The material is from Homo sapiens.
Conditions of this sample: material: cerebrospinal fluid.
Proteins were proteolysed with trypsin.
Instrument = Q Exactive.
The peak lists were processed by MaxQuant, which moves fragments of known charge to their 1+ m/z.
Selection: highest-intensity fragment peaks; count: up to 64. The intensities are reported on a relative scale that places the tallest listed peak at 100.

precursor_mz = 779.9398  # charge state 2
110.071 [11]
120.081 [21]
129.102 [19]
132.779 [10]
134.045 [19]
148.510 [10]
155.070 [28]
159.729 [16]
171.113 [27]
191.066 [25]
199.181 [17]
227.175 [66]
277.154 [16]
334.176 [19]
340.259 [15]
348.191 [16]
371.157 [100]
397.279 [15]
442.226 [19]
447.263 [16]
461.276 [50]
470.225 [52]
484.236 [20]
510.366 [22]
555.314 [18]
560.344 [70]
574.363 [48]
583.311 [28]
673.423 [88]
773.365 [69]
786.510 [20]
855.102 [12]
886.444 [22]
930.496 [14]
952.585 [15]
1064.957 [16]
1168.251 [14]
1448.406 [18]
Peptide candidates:
  LLIYAVLPTGDVIGD (very strong, 99%)
Mods: none
Elemental formula: C73H119N15O22
Theoretical neutral mass: 1557.8654 Da
Error: -0.2 ppm
Backbone bonds with an ion: 7 of 14
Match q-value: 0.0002
Taxon: Homo sapiens
Order taken from the database: Y4-A5, P8-I13
Peak labels: 134.045 [y1]; 191.066 [y2]; 773.365 [y8]; 886.444 [y9]; 227.175 [b2]; 340.259 [b3]; 574.363 [b5]; 673.423 [b6]; 786.510 [b7]; 199.181 [a2]; 334.176 [internal YAV]; 348.191 [internal IYA]; 371.157 [internal PTGD]; 461.276 [internal LIYA]; 470.225 [internal PTGDV]; 583.311 [internal PTGDVI]